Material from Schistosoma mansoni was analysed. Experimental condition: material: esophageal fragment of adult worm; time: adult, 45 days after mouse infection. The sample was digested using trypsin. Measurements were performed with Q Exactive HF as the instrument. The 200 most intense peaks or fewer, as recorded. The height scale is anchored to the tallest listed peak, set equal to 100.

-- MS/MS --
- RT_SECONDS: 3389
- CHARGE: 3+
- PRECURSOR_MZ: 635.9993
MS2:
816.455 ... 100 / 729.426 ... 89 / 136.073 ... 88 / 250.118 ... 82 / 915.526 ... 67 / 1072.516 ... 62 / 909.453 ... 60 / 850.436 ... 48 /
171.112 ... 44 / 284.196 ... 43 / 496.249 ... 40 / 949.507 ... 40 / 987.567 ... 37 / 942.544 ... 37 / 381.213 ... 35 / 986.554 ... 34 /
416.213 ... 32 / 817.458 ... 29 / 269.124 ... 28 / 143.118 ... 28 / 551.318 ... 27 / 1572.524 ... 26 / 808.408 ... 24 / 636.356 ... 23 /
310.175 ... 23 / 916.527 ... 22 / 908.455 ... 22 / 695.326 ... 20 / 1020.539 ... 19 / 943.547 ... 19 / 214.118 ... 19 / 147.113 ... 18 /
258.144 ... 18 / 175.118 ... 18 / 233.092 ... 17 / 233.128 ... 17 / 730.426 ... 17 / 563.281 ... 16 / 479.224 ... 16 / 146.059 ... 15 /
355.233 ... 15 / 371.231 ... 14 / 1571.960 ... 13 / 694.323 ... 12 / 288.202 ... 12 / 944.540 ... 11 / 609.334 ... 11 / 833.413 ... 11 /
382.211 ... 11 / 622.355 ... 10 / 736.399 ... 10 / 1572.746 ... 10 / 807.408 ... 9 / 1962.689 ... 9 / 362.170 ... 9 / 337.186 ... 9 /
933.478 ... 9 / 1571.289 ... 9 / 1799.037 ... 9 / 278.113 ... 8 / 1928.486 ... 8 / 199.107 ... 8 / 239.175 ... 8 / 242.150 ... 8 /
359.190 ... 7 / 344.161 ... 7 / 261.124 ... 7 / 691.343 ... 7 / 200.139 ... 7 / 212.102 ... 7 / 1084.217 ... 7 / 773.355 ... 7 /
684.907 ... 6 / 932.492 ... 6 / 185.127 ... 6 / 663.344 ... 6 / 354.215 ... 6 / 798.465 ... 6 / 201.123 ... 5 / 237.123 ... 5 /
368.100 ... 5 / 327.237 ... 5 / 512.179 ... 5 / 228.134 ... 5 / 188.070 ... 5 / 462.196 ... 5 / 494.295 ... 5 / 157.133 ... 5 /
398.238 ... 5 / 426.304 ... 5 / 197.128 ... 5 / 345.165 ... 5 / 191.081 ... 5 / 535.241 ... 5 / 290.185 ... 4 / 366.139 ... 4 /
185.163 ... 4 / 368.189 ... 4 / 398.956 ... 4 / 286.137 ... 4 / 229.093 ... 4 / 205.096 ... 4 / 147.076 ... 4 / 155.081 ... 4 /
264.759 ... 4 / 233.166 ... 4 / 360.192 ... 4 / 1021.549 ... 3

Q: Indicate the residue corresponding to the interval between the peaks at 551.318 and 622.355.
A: Gap 71.037: alanine (A), residue mass 71.037.

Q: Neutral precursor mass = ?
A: Taking the proton mass 1.00728 off the m/z and then multiplying by 3 gives 1904.976 Da.

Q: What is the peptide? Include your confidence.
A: NYPNGINIAVNNAGIAYK, very strong, 99%

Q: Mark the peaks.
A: 136.073 [Y immonium], 250.118 [a2], 850.436 [y8], 284.196 [internal-IAV], 496.249 [internal-PNGIN], 949.507 [y9], 381.213 [y3], 269.124 [internal-PNG], 551.318 [y5], 310.175 [y2], 1020.539 [y10], 147.113 [y1], 609.334 [internal-PNGINI], 833.413 [y8-NH3], 622.355 [y6], 736.399 [y7], 278.113 [b2], 242.150 [internal-AGI], 773.355 [b7], 494.295 [y4], 398.238 [internal-GINI], 147.076 [y2-NH3 2+], 1021.549 [y10 iso1]
Probably co-isolated: TPYTIMFGPDK [z=2] - 199.107 [b2], 359.190 [y3], 362.170 [b3], 416.213 [y4], 563.281 [y5], 694.323 [y6], 807.408 [y7], 908.455 [y8]